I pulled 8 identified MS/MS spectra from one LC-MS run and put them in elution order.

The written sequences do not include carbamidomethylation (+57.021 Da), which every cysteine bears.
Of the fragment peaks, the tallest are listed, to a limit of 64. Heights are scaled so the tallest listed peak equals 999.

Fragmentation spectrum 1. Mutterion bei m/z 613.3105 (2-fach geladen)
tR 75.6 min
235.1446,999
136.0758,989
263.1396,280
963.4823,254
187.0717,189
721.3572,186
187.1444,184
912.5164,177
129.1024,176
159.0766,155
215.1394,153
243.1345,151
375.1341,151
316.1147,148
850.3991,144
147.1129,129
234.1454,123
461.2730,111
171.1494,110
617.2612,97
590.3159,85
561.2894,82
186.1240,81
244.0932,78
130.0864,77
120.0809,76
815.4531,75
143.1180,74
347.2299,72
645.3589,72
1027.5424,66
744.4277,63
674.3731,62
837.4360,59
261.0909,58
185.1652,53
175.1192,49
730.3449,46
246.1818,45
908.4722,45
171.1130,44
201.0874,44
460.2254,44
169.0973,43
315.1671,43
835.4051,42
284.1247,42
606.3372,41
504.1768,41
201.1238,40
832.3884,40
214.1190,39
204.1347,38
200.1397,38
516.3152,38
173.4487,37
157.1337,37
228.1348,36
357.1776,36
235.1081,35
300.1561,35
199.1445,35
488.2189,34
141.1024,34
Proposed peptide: YVLEMENISK
Reliability: 99%
Protein: Galactose/methyl galactoside import ATP-binding protein MglA (mglA, Q8REE1)
Explained peaks:
235.1446,999 [a2]
136.0758,989 [imm Y]
263.1396,280 [b2]
963.4823,254 [y8]
187.0717,189 [unassigned]
721.3572,186 [y6]
187.1444,184 [unassigned]
912.5164,177 [unassigned]
129.1024,176 [y1-H2O]
159.0766,155 [unassigned]
215.1394,153 [int(LE-CO)]
243.1345,151 [int(LE)]
375.1341,151 [int(MEN)]
316.1147,148 [unassigned]
850.3991,144 [y7]
147.1129,129 [y1]
234.1454,123 [y2]
461.2730,111 [y4]
171.1494,110 [unassigned]
617.2612,97 [unassigned]
590.3159,85 [y5]
561.2894,82 [unassigned]
186.1240,81 [unassigned]
244.0932,78 [int(EN)]
130.0864,77 [y1-NH3]
120.0809,76 [unassigned]
815.4531,75 [unassigned]
143.1180,74 [unassigned]
347.2299,72 [y3]
645.3589,72 [unassigned]
1027.5424,66 [unassigned]
744.4277,63 [unassigned]
674.3731,62 [unassigned]
837.4360,59 [unassigned]
261.0909,58 [int(EM)]
185.1652,53 [unassigned]
175.1192,49 [unassigned]
730.3449,46 [unassigned]
246.1818,45 [unassigned]
908.4722,45 [unassigned]
171.1130,44 [unassigned]
201.0874,44 [unassigned]
460.2254,44 [unassigned]
169.0973,43 [unassigned]
315.1671,43 [int(NIS)]
835.4051,42 [unassigned]
284.1247,42 [unassigned]
606.3372,41 [unassigned]
504.1768,41 [int(EMEN)]
201.1238,40 [int(IS)]
832.3884,40 [y7-H2O]
214.1190,39 [unassigned]
204.1347,38 [unassigned]
200.1397,38 [int(NI-CO)]
516.3152,38 [unassigned]
173.4487,37 [unassigned]
157.1337,37 [unassigned]
228.1348,36 [int(NI)]
357.1776,36 [int(ENI)]
235.1081,35 [unassigned]
300.1561,35 [unassigned]
199.1445,35 [unassigned]
488.2189,34 [int(MENI)]
141.1024,34 [unassigned]
Likely also present: VVDPAVEIVER (2+), giving y1 175.1192, b2 199.1445, y4 516.3152, y5 645.3589, y6 744.4277, y8 912.5164, y9 1027.5424

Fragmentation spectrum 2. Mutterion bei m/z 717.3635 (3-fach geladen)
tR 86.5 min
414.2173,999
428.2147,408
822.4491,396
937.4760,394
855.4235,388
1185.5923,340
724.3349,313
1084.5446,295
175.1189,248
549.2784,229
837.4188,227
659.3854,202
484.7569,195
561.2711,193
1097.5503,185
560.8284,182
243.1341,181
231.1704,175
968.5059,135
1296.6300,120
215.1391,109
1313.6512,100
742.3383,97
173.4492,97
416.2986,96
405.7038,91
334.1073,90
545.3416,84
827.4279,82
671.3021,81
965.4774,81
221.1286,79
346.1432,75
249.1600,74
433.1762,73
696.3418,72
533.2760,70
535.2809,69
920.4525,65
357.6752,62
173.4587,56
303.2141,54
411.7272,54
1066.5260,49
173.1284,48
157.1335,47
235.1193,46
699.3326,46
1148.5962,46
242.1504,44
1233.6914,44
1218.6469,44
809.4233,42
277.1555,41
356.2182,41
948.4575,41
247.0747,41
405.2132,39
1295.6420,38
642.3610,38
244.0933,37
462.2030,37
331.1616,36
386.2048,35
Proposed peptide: KSDMVYLQTFDYNELKR
Reliability: 90%
Protein: glycerophosphodiester phosphodiesterase (glpQ, D5REY0)
Explained peaks:
414.2173,999 [unassigned]
428.2147,408 [unassigned]
822.4491,396 [y6]
937.4760,394 [y7]
855.4235,388 [unassigned]
1185.5923,340 [y9]
724.3349,313 [b6]
1084.5446,295 [y8]
175.1189,248 [y1]
549.2784,229 [unassigned]
837.4188,227 [b7]
659.3854,202 [y5]
484.7569,195 [unassigned]
561.2711,193 [b5]
1097.5503,185 [unassigned]
560.8284,182 [unassigned]
243.1341,181 [int(EL)]
231.1704,175 [unassigned]
968.5059,135 [unassigned]
1296.6300,120 [y10-NH3]
215.1391,109 [int(EL-CO)]
1313.6512,100 [y10]
742.3383,97 [unassigned]
173.4492,97 [unassigned]
416.2986,96 [y3]
405.7038,91 [unassigned]
334.1073,90 [int(SDM)]
545.3416,84 [y4]
827.4279,82 [unassigned]
671.3021,81 [unassigned]
965.4774,81 [b8]
221.1286,79 [unassigned]
346.1432,75 [int(DMV)]
249.1600,74 [int(YL-CO)]
433.1762,73 [int(SDMV)]
696.3418,72 [a6]
533.2760,70 [a5]
535.2809,69 [unassigned]
920.4525,65 [y7-NH3]
357.6752,62 [unassigned]
173.4587,56 [unassigned]
303.2141,54 [y2]
411.7272,54 [y6 2+]
1066.5260,49 [b9]
173.1284,48 [unassigned]
157.1335,47 [unassigned]
235.1193,46 [unassigned]
699.3326,46 [unassigned]
1148.5962,46 [unassigned]
242.1504,44 [int(LQ)]
1233.6914,44 [unassigned]
1218.6469,44 [unassigned]
809.4233,42 [a7]
277.1555,41 [int(YL)]
356.2182,41 [unassigned]
948.4575,41 [b8-NH3]
247.0747,41 [int(DM)]
405.2132,39 [int(YLQ)]
1295.6420,38 [y10-H2O]
642.3610,38 [y5-NH3]
244.0933,37 [int(NE)]
462.2030,37 [b4]
331.1616,36 [b3]
386.2048,35 [unassigned]

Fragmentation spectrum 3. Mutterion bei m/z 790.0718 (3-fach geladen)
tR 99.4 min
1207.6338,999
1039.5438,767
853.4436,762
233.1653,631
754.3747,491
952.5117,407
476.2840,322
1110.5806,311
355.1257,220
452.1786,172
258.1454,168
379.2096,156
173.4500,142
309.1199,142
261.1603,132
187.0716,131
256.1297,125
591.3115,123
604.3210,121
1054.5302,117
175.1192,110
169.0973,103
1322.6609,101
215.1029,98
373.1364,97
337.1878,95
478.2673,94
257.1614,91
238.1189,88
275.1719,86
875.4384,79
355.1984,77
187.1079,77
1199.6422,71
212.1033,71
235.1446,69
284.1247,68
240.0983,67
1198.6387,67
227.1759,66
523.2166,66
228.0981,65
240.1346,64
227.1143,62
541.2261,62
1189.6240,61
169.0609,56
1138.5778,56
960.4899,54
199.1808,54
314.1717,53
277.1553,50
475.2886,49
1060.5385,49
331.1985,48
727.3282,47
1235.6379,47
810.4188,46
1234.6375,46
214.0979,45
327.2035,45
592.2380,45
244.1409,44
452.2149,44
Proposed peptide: FISTGLMTNMIVRDENASIQK
Reliability: 90%
Protein: site-specific DNA-methyltransferase (adenine-specific) (hsdM, D5RDS5)
Explained peaks:
1207.6338,999 [unassigned]
1039.5438,767 [unassigned]
853.4436,762 [unassigned]
233.1653,631 [a2]
754.3747,491 [unassigned]
952.5117,407 [unassigned]
476.2840,322 [unassigned]
1110.5806,311 [unassigned]
355.1257,220 [unassigned]
452.1786,172 [unassigned]
258.1454,168 [y2-NH3]
379.2096,156 [unassigned]
173.4500,142 [unassigned]
309.1199,142 [unassigned]
261.1603,132 [b2]
187.0716,131 [unassigned]
256.1297,125 [unassigned]
591.3115,123 [unassigned]
604.3210,121 [unassigned]
1054.5302,117 [y19 2+]
175.1192,110 [unassigned]
169.0973,103 [unassigned]
1322.6609,101 [unassigned]
215.1029,98 [unassigned]
373.1364,97 [unassigned]
337.1878,95 [unassigned]
478.2673,94 [unassigned]
257.1614,91 [y2-H2O]
238.1189,88 [unassigned]
275.1719,86 [y2]
875.4384,79 [y15 2+]
355.1984,77 [unassigned]
187.1079,77 [unassigned]
1199.6422,71 [unassigned]
212.1033,71 [unassigned]
235.1446,69 [unassigned]
284.1247,68 [unassigned]
240.0983,67 [unassigned]
1198.6387,67 [unassigned]
227.1759,66 [unassigned]
523.2166,66 [unassigned]
228.0981,65 [unassigned]
240.1346,64 [unassigned]
227.1143,62 [unassigned]
541.2261,62 [unassigned]
1189.6240,61 [unassigned]
169.0609,56 [unassigned]
1138.5778,56 [unassigned]
960.4899,54 [y17 2+]
199.1808,54 [unassigned]
314.1717,53 [unassigned]
277.1553,50 [unassigned]
475.2886,49 [y4]
1060.5385,49 [y9]
331.1985,48 [unassigned]
727.3282,47 [unassigned]
1235.6379,47 [unassigned]
810.4188,46 [unassigned]
1234.6375,46 [unassigned]
214.0979,45 [unassigned]
327.2035,45 [unassigned]
592.2380,45 [unassigned]
244.1409,44 [unassigned]
452.2149,44 [unassigned]
Likely also present: EGADPASVVYDTLSR (2+), giving y1 175.1192, b2 187.0716, b4 373.1364, y4 476.2840, b6 541.2261, y5 591.3115, b8 727.3282, y6 754.3747, y7 853.4436, y8 952.5117, y9 1039.5438, y10 1110.5806, y11 1207.6338, y12 1322.6609

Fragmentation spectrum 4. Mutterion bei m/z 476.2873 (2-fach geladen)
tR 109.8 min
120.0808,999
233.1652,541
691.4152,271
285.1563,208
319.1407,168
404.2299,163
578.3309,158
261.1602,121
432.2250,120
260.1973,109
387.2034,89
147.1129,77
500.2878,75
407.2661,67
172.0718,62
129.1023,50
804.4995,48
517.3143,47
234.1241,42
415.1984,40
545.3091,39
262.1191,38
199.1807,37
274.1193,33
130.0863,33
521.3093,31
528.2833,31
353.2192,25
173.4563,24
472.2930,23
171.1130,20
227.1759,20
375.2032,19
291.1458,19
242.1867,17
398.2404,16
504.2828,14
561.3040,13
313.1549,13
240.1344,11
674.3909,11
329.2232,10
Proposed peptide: FLLGNFLK
Reliability: 99%
Protein: PRD domain protein (HMPREF0397_0764, D5RC29)
Explained peaks:
120.0808,999 [imm F]
233.1652,541 [a2]
691.4152,271 [y6]
285.1563,208 [int(LGN)]
319.1407,168 [int(GNF)]
404.2299,163 [unassigned]
578.3309,158 [y5]
261.1602,121 [b2]
432.2250,120 [int(LGNF)]
260.1973,109 [y2]
387.2034,89 [unassigned]
147.1129,77 [y1]
500.2878,75 [unassigned]
407.2661,67 [y3]
172.0718,62 [int(GN)]
129.1023,50 [y1-H2O]
804.4995,48 [y7]
517.3143,47 [a5]
234.1241,42 [int(NF-CO)]
415.1984,40 [unassigned]
545.3091,39 [b5]
262.1191,38 [int(NF)]
199.1807,37 [int(LL-CO)]
274.1193,33 [unassigned]
130.0863,33 [y1-NH3]
521.3093,31 [y4]
528.2833,31 [b5-NH3]
353.2192,25 [unassigned]
173.4563,24 [unassigned]
472.2930,23 [unassigned]
171.1130,20 [int(LG)]
227.1759,20 [int(LL)]
375.2032,19 [int(NFL)]
291.1458,19 [unassigned]
242.1867,17 [y2-H2O]
398.2404,16 [int(LLGN)]
504.2828,14 [y4-NH3]
561.3040,13 [y5-NH3]
313.1549,13 [unassigned]
240.1344,11 [unassigned]
674.3909,11 [y6-NH3]
329.2232,10 [unassigned]

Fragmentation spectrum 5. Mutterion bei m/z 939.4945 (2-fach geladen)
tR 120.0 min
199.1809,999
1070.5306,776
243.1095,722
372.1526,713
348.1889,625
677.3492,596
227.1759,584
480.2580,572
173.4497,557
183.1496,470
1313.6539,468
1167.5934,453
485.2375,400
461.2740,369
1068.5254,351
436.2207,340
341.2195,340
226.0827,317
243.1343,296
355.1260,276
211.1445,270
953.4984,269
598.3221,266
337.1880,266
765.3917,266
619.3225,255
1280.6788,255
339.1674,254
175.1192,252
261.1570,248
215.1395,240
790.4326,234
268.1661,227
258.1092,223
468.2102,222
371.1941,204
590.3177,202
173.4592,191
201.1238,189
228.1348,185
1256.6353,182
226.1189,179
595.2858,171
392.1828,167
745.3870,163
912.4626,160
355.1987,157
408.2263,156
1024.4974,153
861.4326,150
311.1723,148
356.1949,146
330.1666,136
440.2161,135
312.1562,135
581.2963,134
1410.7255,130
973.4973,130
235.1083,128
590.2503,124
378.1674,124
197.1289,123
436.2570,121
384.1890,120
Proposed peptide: IINQEIVDYISEISNK
Reliability: 99%
Protein: GTPase HflX (hflX, D5RDR1)
Explained peaks:
199.1809,999 [a2]
1070.5306,776 [unassigned]
243.1095,722 [unassigned]
372.1526,713 [int(NQE)]
348.1889,625 [y3]
677.3492,596 [y6]
227.1759,584 [b2]
480.2580,572 [unassigned]
173.4497,557 [unassigned]
183.1496,470 [unassigned]
1313.6539,468 [unassigned]
1167.5934,453 [y10]
485.2375,400 [int(INQE)]
461.2740,369 [y4]
1068.5254,351 [y9]
436.2207,340 [unassigned]
341.2195,340 [b3]
226.0827,317 [unassigned]
243.1343,296 [unassigned]
355.1260,276 [unassigned]
211.1445,270 [unassigned]
953.4984,269 [y8]
598.3221,266 [b5]
337.1880,266 [unassigned]
765.3917,266 [unassigned]
619.3225,255 [unassigned]
1280.6788,255 [y11]
339.1674,254 [unassigned]
175.1192,252 [unassigned]
261.1570,248 [y2]
215.1395,240 [unassigned]
790.4326,234 [y7]
268.1661,227 [unassigned]
258.1092,223 [unassigned]
468.2102,222 [unassigned]
371.1941,204 [int(QEI)]
590.3177,202 [y5]
173.4592,191 [unassigned]
201.1238,189 [unassigned]
228.1348,185 [unassigned]
1256.6353,182 [unassigned]
226.1189,179 [unassigned]
595.2858,171 [unassigned]
392.1828,167 [int(DYI)]
745.3870,163 [unassigned]
912.4626,160 [unassigned]
355.1987,157 [unassigned]
408.2263,156 [unassigned]
1024.4974,153 [unassigned]
861.4326,150 [unassigned]
311.1723,148 [unassigned]
356.1949,146 [int(INQ)]
330.1666,136 [int(ISE)]
440.2161,135 [unassigned]
312.1562,135 [int(ISE-H2O)]
581.2963,134 [b5-NH3]
1410.7255,130 [unassigned]
973.4973,130 [unassigned]
235.1083,128 [unassigned]
590.2503,124 [unassigned]
378.1674,124 [int(VDY)]
197.1289,123 [unassigned]
436.2570,121 [unassigned]
384.1890,120 [unassigned]

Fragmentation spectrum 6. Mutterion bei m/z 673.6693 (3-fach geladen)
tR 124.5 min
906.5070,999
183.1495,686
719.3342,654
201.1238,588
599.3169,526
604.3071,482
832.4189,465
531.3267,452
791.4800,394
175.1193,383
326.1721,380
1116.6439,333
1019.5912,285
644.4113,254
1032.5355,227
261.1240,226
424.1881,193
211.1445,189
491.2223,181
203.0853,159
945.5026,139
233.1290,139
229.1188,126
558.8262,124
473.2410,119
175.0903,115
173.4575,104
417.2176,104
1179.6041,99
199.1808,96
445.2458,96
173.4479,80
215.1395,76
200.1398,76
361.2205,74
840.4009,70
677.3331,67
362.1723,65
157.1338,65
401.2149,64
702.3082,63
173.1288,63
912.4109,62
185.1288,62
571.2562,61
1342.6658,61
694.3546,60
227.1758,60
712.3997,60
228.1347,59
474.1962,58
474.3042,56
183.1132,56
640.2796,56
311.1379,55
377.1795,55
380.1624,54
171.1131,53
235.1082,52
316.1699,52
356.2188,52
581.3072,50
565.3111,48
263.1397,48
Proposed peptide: MAITPYYFSLIDLNSDR
Reliability: 99%
Protein: L-lysine 2,3-aminomutase (kamA, Q8RHX4)
Explained peaks:
906.5070,999 [unassigned]
183.1495,686 [unassigned]
719.3342,654 [y6]
201.1238,588 [unassigned]
599.3169,526 [unassigned]
604.3071,482 [y5]
832.4189,465 [y7]
531.3267,452 [unassigned]
791.4800,394 [unassigned]
175.1193,383 [y1]
326.1721,380 [unassigned]
1116.6439,333 [unassigned]
1019.5912,285 [unassigned]
644.4113,254 [unassigned]
1032.5355,227 [y9]
261.1240,226 [unassigned]
424.1881,193 [int(PYY)]
211.1445,189 [unassigned]
491.2223,181 [y4]
203.0853,159 [b2]
945.5026,139 [y8]
233.1290,139 [unassigned]
229.1188,126 [unassigned]
558.8262,124 [unassigned]
473.2410,119 [unassigned]
175.0903,115 [a2]
173.4575,104 [unassigned]
417.2176,104 [b4]
1179.6041,99 [y10]
199.1808,96 [unassigned]
445.2458,96 [unassigned]
173.4479,80 [unassigned]
215.1395,76 [unassigned]
200.1398,76 [unassigned]
361.2205,74 [unassigned]
840.4009,70 [b7]
677.3331,67 [b6]
362.1723,65 [int(TPY)]
157.1338,65 [unassigned]
401.2149,64 [unassigned]
702.3082,63 [y6-NH3]
173.1288,63 [unassigned]
912.4109,62 [unassigned]
185.1288,62 [unassigned]
571.2562,61 [int(PYYF)]
1342.6658,61 [y11]
694.3546,60 [unassigned]
227.1758,60 [unassigned]
712.3997,60 [unassigned]
228.1347,59 [unassigned]
474.1962,58 [y4-NH3]
474.3042,56 [unassigned]
183.1132,56 [unassigned]
640.2796,56 [unassigned]
311.1379,55 [unassigned]
377.1795,55 [y3]
380.1624,54 [unassigned]
171.1131,53 [unassigned]
235.1082,52 [unassigned]
316.1699,52 [b3]
356.2188,52 [unassigned]
581.3072,50 [unassigned]
565.3111,48 [unassigned]
263.1397,48 [unassigned]
Likely also present: DIPIDFLGLSVR (2+), giving b2 229.1188, b3 326.1721, y3 361.2205, y4 474.3042, y5 531.3267, y6 644.4113, y7 791.4800, y8 906.5070, y9 1019.5912, y10 1116.6439

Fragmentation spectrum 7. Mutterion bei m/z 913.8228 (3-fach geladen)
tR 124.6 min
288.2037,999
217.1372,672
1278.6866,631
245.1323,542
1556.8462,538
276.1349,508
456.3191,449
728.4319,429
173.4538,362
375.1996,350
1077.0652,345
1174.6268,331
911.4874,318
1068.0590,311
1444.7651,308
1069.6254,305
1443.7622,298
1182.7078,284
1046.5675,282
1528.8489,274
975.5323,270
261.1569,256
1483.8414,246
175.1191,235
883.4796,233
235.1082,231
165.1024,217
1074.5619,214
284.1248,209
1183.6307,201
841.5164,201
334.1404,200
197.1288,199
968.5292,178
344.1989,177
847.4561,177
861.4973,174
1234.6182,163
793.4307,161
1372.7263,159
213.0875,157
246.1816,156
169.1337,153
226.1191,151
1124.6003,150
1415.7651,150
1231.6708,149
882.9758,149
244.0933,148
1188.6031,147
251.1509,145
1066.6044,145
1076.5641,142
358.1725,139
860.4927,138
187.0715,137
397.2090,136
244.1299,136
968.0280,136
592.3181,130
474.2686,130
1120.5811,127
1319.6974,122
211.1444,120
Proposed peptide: GEFISVGRLDNLAALHAGLMSLVNNK
Reliability: 99%
Protein: M18 family aminopeptidase (HMPREF0397_1392, D5RDV7)
Explained peaks:
288.2037,999 [unassigned]
217.1372,672 [unassigned]
1278.6866,631 [unassigned]
245.1323,542 [unassigned]
1556.8462,538 [b15]
276.1349,508 [unassigned]
456.3191,449 [unassigned]
728.4319,429 [unassigned]
173.4538,362 [unassigned]
375.1996,350 [y3]
1077.0652,345 [b21 2+]
1174.6268,331 [b23-NH3 2+]
911.4874,318 [b18 2+]
1068.0590,311 [b21-H2O 2+]
1444.7651,308 [b14 M+1]
1069.6254,305 [unassigned]
1443.7622,298 [b14]
1182.7078,284 [unassigned]
1046.5675,282 [y10]
1528.8489,274 [a15]
975.5323,270 [y9]
261.1569,256 [y2]
1483.8414,246 [unassigned]
175.1191,235 [unassigned]
883.4796,233 [b17 2+ M+1]
235.1082,231 [unassigned]
165.1024,217 [unassigned]
1074.5619,214 [b10]
284.1248,209 [unassigned]
1183.6307,201 [y11]
841.5164,201 [unassigned]
334.1404,200 [b3]
197.1288,199 [unassigned]
968.5292,178 [b19 2+ M+1]
344.1989,177 [unassigned]
847.4561,177 [b16 2+]
861.4973,174 [unassigned]
1234.6182,163 [unassigned]
793.4307,161 [unassigned]
1372.7263,159 [b13]
213.0875,157 [unassigned]
246.1816,156 [unassigned]
169.1337,153 [unassigned]
226.1191,151 [unassigned]
1124.6003,150 [b22-H2O 2+]
1415.7651,150 [a14]
1231.6708,149 [unassigned]
882.9758,149 [b17 2+]
244.0933,148 [unassigned]
1188.6031,147 [b11]
251.1509,145 [unassigned]
1066.6044,145 [unassigned]
1076.5641,142 [unassigned]
358.1725,139 [y3-NH3]
860.4927,138 [unassigned]
187.0715,137 [b2]
397.2090,136 [unassigned]
244.1299,136 [y2-NH3]
968.0280,136 [b19 2+]
592.3181,130 [y11 2+]
474.2686,130 [y4]
1120.5811,127 [unassigned]
1319.6974,122 [unassigned]
211.1444,120 [unassigned]

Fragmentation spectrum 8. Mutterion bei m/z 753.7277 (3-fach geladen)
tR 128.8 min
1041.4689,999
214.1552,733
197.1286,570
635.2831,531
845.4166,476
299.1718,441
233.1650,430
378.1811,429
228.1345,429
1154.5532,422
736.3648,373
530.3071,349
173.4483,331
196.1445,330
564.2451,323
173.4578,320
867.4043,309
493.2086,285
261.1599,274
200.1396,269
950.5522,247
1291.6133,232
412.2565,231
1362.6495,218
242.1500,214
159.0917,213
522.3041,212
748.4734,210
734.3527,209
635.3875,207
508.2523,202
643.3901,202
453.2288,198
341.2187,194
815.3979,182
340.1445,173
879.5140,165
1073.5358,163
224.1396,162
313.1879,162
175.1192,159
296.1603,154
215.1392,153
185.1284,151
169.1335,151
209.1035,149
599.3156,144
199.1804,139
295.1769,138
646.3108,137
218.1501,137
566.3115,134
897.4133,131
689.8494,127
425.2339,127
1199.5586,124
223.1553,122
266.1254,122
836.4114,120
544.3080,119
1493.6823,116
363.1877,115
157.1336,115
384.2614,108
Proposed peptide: QIALNIIMAHIGSYVAADCAK
Reliability: 99%
Protein: DNA mismatch repair protein MutS (mutS, D5RBP8)
Explained peaks:
1041.4689,999 [y10]
214.1552,733 [a2]
197.1286,570 [unassigned]
635.2831,531 [y6]
845.4166,476 [unassigned]
299.1718,441 [int(ALN)]
233.1650,430 [unassigned]
378.1811,429 [y3]
228.1345,429 [int(LN)]
1154.5532,422 [y11]
736.3648,373 [unassigned]
530.3071,349 [unassigned]
173.4483,331 [unassigned]
196.1445,330 [unassigned]
564.2451,323 [y5]
173.4578,320 [unassigned]
867.4043,309 [unassigned]
493.2086,285 [y4]
261.1599,274 [unassigned]
200.1396,269 [y2-H2O]
950.5522,247 [b9-H2O]
1291.6133,232 [y12]
412.2565,231 [int(IALN)]
1362.6495,218 [y13]
242.1500,214 [b2]
159.0917,213 [unassigned]
522.3041,212 [b5-H2O]
748.4734,210 [b7-H2O]
734.3527,209 [y7]
635.3875,207 [b6-H2O]
508.2523,202 [unassigned]
643.3901,202 [unassigned]
453.2288,198 [int(IMAH)]
341.2187,194 [int(LNI)]
815.3979,182 [unassigned]
340.1445,173 [int(MAH)]
879.5140,165 [b8-H2O]
1073.5358,163 [unassigned]
224.1396,162 [b2-H2O]
313.1879,162 [b3]
175.1192,159 [unassigned]
296.1603,154 [b3-NH3]
215.1392,153 [unassigned]
185.1284,151 [int(IA)]
169.1335,151 [unassigned]
209.1035,149 [int(AH)]
599.3156,144 [unassigned]
199.1804,139 [unassigned]
295.1769,138 [b3-H2O]
646.3108,137 [y12 2+]
218.1501,137 [y2]
566.3115,134 [unassigned]
897.4133,131 [y8]
689.8494,127 [unassigned]
425.2339,127 [unassigned]
1199.5586,124 [unassigned]
223.1553,122 [unassigned]
266.1254,122 [unassigned]
836.4114,120 [unassigned]
544.3080,119 [b10-H2O 2+]
1493.6823,116 [y14]
363.1877,115 [unassigned]
157.1336,115 [int(IA-CO)]
384.2614,108 [unassigned]

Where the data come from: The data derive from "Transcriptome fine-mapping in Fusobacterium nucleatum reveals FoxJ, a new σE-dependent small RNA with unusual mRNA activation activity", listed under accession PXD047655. Sampled organism(s): Fusobacterium nucleatum subsp. nucleatum ATCC 23726. Sample details: strain: ATCC 23726; material: cells; genome: NZ_CP028109.1. Digestion of the proteins employed trypsin. Fragmentation: HCD; instrument: Orbitrap Fusion.